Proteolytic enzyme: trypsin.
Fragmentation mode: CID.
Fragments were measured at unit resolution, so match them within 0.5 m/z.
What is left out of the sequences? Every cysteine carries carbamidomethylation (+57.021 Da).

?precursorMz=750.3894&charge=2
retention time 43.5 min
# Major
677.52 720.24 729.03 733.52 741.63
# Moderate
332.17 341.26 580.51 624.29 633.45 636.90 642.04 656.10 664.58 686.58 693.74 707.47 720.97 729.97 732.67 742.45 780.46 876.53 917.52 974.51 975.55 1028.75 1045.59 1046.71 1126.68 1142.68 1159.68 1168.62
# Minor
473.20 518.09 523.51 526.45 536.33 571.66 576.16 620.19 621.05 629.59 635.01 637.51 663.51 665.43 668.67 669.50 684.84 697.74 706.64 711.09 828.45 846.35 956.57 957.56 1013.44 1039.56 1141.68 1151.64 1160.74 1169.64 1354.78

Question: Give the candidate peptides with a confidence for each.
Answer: [Carbamyl]-ALINAGHRYENAK 90%

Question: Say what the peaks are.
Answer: 332.17 = y3, 341.26 = b3, 526.45 = b5, 580.51 = y10 2+, 624.29 = y5, 636.90 = y11 2+, 642.04 = b11 2+, 677.52 = b12 2+, 693.74 = y12 2+, 741.63 = p-H2O 2+, 780.46 = y6, 876.53 = b8, 917.52 = y7, 956.57 = y8-H2O, 974.51 = y8, 975.55 = y8 iso1, 1039.56 = b9, 1045.59 = y9, 1046.71 = y9 iso1, 1141.68 = y10-H2O, 1151.64 = b10-NH3, 1159.68 = y10, 1160.74 = y10 iso1, 1168.62 = b10, 1169.64 = b10 iso1

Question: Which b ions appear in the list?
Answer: b3, b5, b8, b9, b10, b11 and b12.

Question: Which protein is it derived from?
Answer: Dihydrolipoyl dehydrogenase (pdhD, P21880), residues 57 to 69.

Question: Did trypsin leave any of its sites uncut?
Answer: 1 missed, following R8.

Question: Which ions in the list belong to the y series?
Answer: y3, y5, y6, y7, y8, y9, y10, y11 and y12.